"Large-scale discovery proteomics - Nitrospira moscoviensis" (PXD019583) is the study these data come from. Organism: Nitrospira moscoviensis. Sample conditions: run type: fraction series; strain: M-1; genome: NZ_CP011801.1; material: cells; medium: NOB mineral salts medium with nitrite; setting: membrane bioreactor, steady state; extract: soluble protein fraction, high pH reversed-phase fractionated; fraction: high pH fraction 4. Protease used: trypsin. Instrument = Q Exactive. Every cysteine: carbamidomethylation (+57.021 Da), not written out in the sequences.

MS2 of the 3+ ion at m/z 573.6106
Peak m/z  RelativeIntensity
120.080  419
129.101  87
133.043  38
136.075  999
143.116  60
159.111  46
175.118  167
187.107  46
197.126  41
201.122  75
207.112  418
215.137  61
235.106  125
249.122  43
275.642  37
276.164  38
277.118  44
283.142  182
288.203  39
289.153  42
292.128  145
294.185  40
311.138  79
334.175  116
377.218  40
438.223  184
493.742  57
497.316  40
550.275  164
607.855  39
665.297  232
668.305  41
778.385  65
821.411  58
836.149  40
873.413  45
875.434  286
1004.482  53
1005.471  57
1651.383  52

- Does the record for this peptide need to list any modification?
  Yes. Present: deamidation on N10.

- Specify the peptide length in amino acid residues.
  Number of residues: 14.

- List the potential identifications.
  AYGLYFEPLN[Deamidated]CSKR
ID confidence: 99%

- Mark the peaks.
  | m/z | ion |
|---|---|
| 120.080 | F immonium |
| 133.043 | C(cam) immonium |
| 136.075 | Y immonium |
| 175.118 | y1 |
| 207.112 | a2 |
| 235.106 | b2 |
| 249.122 | internal FE-CO |
| 275.642 | y4(2+) |
| 277.118 | internal FE |
| 283.142 | internal YF-CO |
| 292.128 | b3 |
| 311.138 | internal YF |
| 334.175 | internal YGL |
| 438.223 | y7(2+) |
| 493.742 | y8-H2O(2+) |
| 550.275 | y4 |
| 665.297 | y5 |
| 778.385 | y6 |
| 875.434 | y7 |
| 1004.482 | y8 |